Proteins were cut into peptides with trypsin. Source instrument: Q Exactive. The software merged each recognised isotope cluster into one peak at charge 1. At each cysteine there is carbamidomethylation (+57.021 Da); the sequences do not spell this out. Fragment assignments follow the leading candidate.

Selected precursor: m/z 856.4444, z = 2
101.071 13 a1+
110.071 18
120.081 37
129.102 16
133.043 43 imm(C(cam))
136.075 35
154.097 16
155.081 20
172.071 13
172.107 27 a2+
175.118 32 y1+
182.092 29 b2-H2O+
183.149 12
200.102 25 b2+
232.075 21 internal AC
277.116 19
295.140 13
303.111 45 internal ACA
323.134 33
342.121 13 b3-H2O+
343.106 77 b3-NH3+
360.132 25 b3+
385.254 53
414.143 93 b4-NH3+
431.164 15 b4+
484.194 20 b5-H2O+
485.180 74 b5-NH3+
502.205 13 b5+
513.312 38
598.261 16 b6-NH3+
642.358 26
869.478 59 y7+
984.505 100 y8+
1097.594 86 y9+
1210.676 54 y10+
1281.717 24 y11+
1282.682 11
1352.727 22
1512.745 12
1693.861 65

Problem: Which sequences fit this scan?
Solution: QACAALIDQLEQPVR, very strong

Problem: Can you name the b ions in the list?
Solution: b2, b3, b4 and b5.

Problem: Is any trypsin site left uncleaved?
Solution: None.